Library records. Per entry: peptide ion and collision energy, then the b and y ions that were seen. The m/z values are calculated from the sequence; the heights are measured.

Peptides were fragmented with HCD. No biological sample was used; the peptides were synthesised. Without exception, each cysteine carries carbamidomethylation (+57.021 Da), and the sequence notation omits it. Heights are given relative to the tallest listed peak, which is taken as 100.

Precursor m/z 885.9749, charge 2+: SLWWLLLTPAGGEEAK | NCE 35
peak 147.113 43 (y1)
peak 201.123 64 (b2)
peak 347.193 9 (y3)
peak 387.203 50 (b3)
peak 533.257 6 (y5)
peak 573.282 19 (b4)
peak 590.278 16 (y6)
peak 686.366 16 (b5)
peak 758.368 100 (y8)
peak 799.450 9 (b6)
peak 859.416 59 (y9)
peak 972.500 32 (y10)
peak 1085.584 23 (y11)
peak 1198.668 17 (y12)

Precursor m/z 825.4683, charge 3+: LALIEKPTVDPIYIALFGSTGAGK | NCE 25
peak 147.113 3 (y1)
peak 185.128 12 (b2)
peak 204.134 18 (y2)
peak 275.171 8 (y3)
peak 298.213 18 (b3)
peak 332.193 13 (y4)
peak 411.297 9 (b4)
peak 419.227 1 (y9++)
peak 433.241 10 (y5)
peak 454.745 2 (y10++)
peak 511.287 2 (y11++)
peak 520.273 23 (y6)
peak 540.339 11 (b5)
peak 540.819 4 (b10++)
peak 577.294 100 (y7)
peak 589.345 39 (b11++)
peak 592.819 4 (y12++)
peak 645.887 37 (b12++)
peak 668.434 9 (b6)
peak 697.888 6 (y14++)
peak 724.362 95 (y8)
peak 727.419 60 (b13++)
peak 783.961 33 (b14++)
peak 819.479 44 (b15++)
peak 837.446 57 (y9)
peak 876.021 7 (b16++)
peak 908.484 63 (y10)
peak 949.556 3 (b17++)
peak 965.603 8 (b9)
peak 1021.568 27 (y11)
peak 1021.582 27 (b19++)
peak 1032.554 2 (y20++)
peak 1080.630 21 (b10)
peak 1100.617 2 (b21++)
peak 1177.683 2 (b11)
peak 1184.631 20 (y12)
peak 1290.767 22 (b12)
peak 1453.830 5 (b13)

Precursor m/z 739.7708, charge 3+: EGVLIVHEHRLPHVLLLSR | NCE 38
peak 175.119 70 (y1)
peak 187.071 81 (b2)
peak 262.151 9 (y2)
peak 286.140 99 (b3)
peak 399.224 31 (b4)
peak 488.319 11 (y4)
peak 512.308 13 (b5)
peak 601.403 32 (y5)
peak 670.917 94 (y11++)
peak 700.472 23 (y6)
peak 735.439 31 (y12++)
peak 803.968 82 (y13++)
peak 853.502 100 (y14++)
peak 910.044 50 (y15++)
peak 934.583 50 (y8)
peak 966.586 37 (y16++)
peak 1047.667 31 (y9)

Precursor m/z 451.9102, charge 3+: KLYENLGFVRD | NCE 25
peak 134.045 13 (y1)
peak 195.111 2 (y3++)
peak 242.186 3 (b2)
peak 268.645 14 (y4++)
peak 290.146 7 (y2)
peak 297.156 7 (y5++)
peak 324.671 6 (b5++)
peak 353.698 4 (y6++)
peak 381.213 3 (b6++)
peak 389.214 48 (y3)
peak 405.250 2 (b3)
peak 409.724 5 (b7++)
peak 534.292 9 (b4)
peak 536.283 49 (y4)
peak 593.304 100 (y5)
peak 648.335 52 (b5)
peak 706.388 4 (y6)
peak 761.419 6 (b6)
peak 818.441 9 (b7)
peak 965.509 1 (b8)

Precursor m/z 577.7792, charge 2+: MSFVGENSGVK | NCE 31
peak 147.113 3 (y1)
peak 219.080 17 (b2)
peak 246.181 1 (y2)
peak 303.203 3 (y3)
peak 366.148 16 (b3)
peak 390.235 5 (y4)
peak 395.209 2 (y8++)
peak 465.217 1 (b4)
peak 468.743 2 (y9++)
peak 504.278 8 (y5)
peak 512.259 1 (y10++)
peak 522.238 1 (b5)
peak 633.320 7 (y6)
peak 690.342 100 (y7)
peak 789.410 45 (y8)
peak 936.479 25 (y9)
peak 1023.511 24 (y10)

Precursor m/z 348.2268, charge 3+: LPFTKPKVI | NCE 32
peak 132.102 27 (y1)
peak 211.144 6 (b2)
peak 228.663 4 (y4++)
peak 231.170 21 (y2)
peak 343.234 18 (y6++)
peak 358.213 2 (b3)
peak 359.265 12 (y3)
peak 416.768 8 (y7++)
peak 456.318 100 (y4)
peak 465.295 20 (y8++)
peak 584.413 16 (y5)
peak 685.461 35 (y6)
peak 832.529 30 (y7)

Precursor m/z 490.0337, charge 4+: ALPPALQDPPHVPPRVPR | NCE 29
peak 175.119 7 (y1)
peak 185.128 18 (b2)
peak 282.181 3 (b3)
peak 319.863 9 (y8+++)
peak 352.214 7 (y9+++)
peak 361.227 3 (y6++)
peak 379.234 3 (b4)
peak 384.565 100 (y10+++)
peak 410.761 4 (y7++)
peak 479.291 7 (y8++)
peak 503.288 2 (y13+++)
peak 527.817 16 (y9++)
peak 559.318 27 (y15+++)
peak 576.343 65 (y10++)
peak 591.669 42 (y16+++)
peak 633.857 5 (y11++)
peak 697.886 3 (y12++)
peak 754.428 6 (y13++)
peak 789.947 3 (y14++)
peak 838.473 3 (y15++)

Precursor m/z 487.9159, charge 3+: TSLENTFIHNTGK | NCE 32
peak 147.113 15 (y1)
peak 189.087 64 (b2)
peak 204.134 20 (y2)
peak 278.646 12 (y5++)
peak 302.171 2 (b3)
peak 305.182 19 (y3)
peak 335.188 6 (y6++)
peak 408.722 12 (y7++)
peak 419.225 52 (y4)
peak 431.214 2 (b4)
peak 459.246 15 (y8++)
peak 516.267 39 (y9++)
peak 522.261 2 (b9++)
peak 545.257 4 (b5)
peak 556.284 100 (y5)
peak 580.788 44 (y10++)
peak 637.330 34 (y11++)
peak 646.304 2 (b6)
peak 669.368 62 (y6)
peak 680.846 15 (y12++)
peak 816.436 51 (y7)
peak 917.484 28 (y8)
peak 1031.527 33 (y9)
peak 1043.516 2 (b9)
peak 1160.569 13 (y10)

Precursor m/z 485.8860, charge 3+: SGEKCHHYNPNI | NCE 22
peak 132.102 12 (y1)
peak 145.061 1 (b2)
peak 246.145 1 (y2)
peak 343.198 4 (y3)
peak 418.677 2 (b7++)
peak 500.209 2 (b8++)
peak 557.230 100 (b9++)
peak 605.757 11 (b10++)
peak 662.778 92 (b11++)
peak 699.288 1 (b6)
peak 836.347 2 (b7)
peak 999.410 1 (b8)

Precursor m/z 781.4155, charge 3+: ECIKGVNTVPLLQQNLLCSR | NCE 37
peak 175.119 27 (y1)
peak 262.151 23 (y2)
peak 290.081 32 (b2)
peak 422.182 40 (y3)
peak 501.258 7 (b9++)
peak 535.266 43 (y4)
peak 588.281 6 (b5)
peak 648.350 26 (y5)
peak 671.369 19 (y11++)
peak 687.349 13 (b6)
peak 762.393 57 (y6)
peak 801.392 14 (b7)
peak 890.451 72 (y7)
peak 902.440 26 (b8)
peak 1001.508 45 (b9)
peak 1018.510 82 (y8)
peak 1131.594 57 (y9)
peak 1244.678 15 (y10)
peak 1341.731 100 (y11)

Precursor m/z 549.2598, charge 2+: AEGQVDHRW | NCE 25
peak 201.087 25 (b2)
peak 205.097 1 (y1)
peak 258.108 4 (b3)
peak 356.680 2 (y5++)
peak 361.198 10 (y2)
peak 386.167 15 (b4)
peak 420.709 6 (y6++)
peak 447.215 20 (b8++)
peak 449.220 100 (y7++)
peak 485.235 8 (b5)
peak 498.257 34 (y3)
peak 513.741 26 (y8++)
peak 600.262 7 (b6)
peak 613.284 38 (y4)
peak 712.353 35 (y5)
peak 737.321 6 (b7)
peak 840.411 4 (y6)
peak 893.422 2 (b8)
peak 897.433 43 (y7)

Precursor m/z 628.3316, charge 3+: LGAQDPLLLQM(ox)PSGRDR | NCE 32
peak 171.113 19 (b2)
peak 175.119 12 (y1)
peak 242.150 8 (b3)
peak 290.146 1 (y2)
peak 344.180 2 (y6++)
peak 370.208 4 (b4)
peak 417.698 1 (y7++)
peak 481.727 3 (y8++)
peak 485.235 8 (b5)
peak 538.269 9 (y9++)
peak 582.288 1 (b6)
peak 594.811 9 (y10++)
peak 651.353 6 (y11++)
peak 687.353 2 (y6)
peak 695.372 1 (b7)
peak 699.880 100 (y12++)
peak 757.393 30 (y13++)
peak 821.422 13 (y14++)
peak 834.389 1 (y7)
peak 856.941 10 (y15++)
peak 885.452 25 (y16++)

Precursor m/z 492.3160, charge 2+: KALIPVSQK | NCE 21
peak 147.113 7 (y1)
peak 200.139 17 (b2)
peak 275.171 2 (y2)
peak 279.666 1 (y5++)
peak 311.718 1 (b6++)
peak 313.223 11 (b3)
peak 355.234 1 (b7++)
peak 362.203 7 (y3)
peak 426.307 60 (b4)
peak 523.360 1 (b5)
peak 558.325 100 (y5)
peak 622.429 6 (b6)
peak 671.409 18 (y6)
peak 709.461 3 (b7)
peak 784.493 40 (y7)
peak 837.519 8 (b8)
peak 855.530 71 (y8)

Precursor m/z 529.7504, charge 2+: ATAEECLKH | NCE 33
peak 156.077 100 (y1)
peak 173.092 61 (b2)
peak 284.172 16 (y2)
peak 443.708 35 (y7++)
peak 494.232 27 (y8++)
peak 686.329 41 (y5)
peak 815.372 37 (y6)
peak 886.409 80 (y7)